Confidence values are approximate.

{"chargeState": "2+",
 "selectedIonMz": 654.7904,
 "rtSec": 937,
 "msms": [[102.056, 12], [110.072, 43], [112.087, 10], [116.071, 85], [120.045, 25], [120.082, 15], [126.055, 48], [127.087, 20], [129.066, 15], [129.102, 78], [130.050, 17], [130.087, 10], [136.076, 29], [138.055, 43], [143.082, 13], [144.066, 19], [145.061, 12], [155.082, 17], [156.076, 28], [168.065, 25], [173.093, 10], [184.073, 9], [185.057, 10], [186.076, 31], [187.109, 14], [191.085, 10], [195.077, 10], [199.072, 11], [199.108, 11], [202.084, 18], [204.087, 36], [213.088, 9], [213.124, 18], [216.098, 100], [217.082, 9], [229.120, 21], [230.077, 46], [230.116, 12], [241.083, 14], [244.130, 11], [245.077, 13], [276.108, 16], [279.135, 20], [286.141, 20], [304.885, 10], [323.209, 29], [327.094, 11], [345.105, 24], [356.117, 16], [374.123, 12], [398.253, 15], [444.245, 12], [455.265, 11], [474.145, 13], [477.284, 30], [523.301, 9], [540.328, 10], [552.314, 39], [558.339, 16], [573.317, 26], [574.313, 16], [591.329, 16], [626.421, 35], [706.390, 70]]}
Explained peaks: 116.071: y1 +P; 230.116: y2 +N; 455.265: y4 +PK; 552.314: y5 +P; 706.390: y7 +PG; 230.077: b2 +ND; 345.105: b3 +D; 474.145: b4 +E; 213.088: y2-NH3; 327.094: b3-H2O; 202.084: a2; 323.209: internal PPK; 374.123: internal DEE; 477.284: internal PGPPK; 591.329: internal PGPPKN; 102.056: E immonium
Proposed peptide: NDDEEPGPPKNP
ID confidence: near certain, 99%
Mods: none | Elemental formula: C54H81N15O23 | Calculated monoisotopic mass: 1307.5630 Da | Error: +2.5 ppm | Matched intensity: 30% | Source protein: Uncharacterized protein (HERILL_LOCUS8811, A0A7R8US33) | Protein's organism: Hermetia illucens | Measured neutral mass: 1307.566 Da

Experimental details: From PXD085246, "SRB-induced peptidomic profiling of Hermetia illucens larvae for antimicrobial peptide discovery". organism=Hermetia illucens. Sample conditions: material: whole larvae; time: fifth-instar larvae, 24 h after challenge; treatment: untreated control; extract: 8 M urea lysate, ultrafiltration filtrate (peptides). Keep in mind that nobody digested this sample with a protease before measuring it. Instrument: Q Exactive HF-X (fragmentation by HCD).